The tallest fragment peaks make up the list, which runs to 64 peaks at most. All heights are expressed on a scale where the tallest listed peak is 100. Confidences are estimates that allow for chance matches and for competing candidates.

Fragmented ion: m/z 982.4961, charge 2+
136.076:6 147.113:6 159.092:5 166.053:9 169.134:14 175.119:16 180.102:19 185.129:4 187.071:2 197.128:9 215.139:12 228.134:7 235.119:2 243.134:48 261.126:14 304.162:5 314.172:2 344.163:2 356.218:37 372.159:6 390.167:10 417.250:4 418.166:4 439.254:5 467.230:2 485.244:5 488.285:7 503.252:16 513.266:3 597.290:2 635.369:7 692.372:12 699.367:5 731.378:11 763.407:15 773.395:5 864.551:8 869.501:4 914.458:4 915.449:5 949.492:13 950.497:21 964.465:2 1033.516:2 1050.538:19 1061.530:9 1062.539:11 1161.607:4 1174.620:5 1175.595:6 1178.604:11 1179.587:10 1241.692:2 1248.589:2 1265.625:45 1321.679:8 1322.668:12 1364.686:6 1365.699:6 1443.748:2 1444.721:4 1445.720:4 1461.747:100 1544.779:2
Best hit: LELM(+15.99)PVSQTWAGFAIER (high)
Mods: oxidation on M4
Precursor mass error: -4.9 ppm
Matched intensity: 76%
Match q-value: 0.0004
Measured neutral mass: 1962.978 Da
Annotation: 1461.747 (y13), 243.134 (b2), 1265.625 (y11), 356.218 (b3), 950.497 (precursor-CH4SO 2+), 1050.538 (y9), 503.252 (b4), 175.119 (y1), 763.407 (y7), 169.134 (int(PV-CO)), 261.126 (int(LM(+15.99))), 949.492 (y8), 215.139 (a2), 692.372 (y6), 1178.604 (y10), 731.378 (y13 2+), 390.167 (int(ELM(+15.99))), 197.128 (int(PV)), 488.285 (y4), 1365.699 (y12 isotope), 372.159 (int(ELM(+15.99)-H2O)), 1364.686 (y12), 439.254 (b4-CH4SO), 304.162 (y2), 159.092 (imm(W)), 485.244 (b4-H2O), 699.367 (b6), 1445.720 (y13-NH3 isotope), 1444.721 (y13-NH3), 417.250 (y3), 185.129 (int(AI)), 914.458 (b8), 513.266 (int(PVSQT)), 1033.516 (y9-NH3), 1443.748 (y13-H2O), 1248.589 (y11-NH3), 344.163 (int(M(+15.99)PV)), 314.172 (int(AIE)), 1544.779 (y14-CH4SO)

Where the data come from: Cleaved with trypsin. Instrument for these spectra: Q Exactive.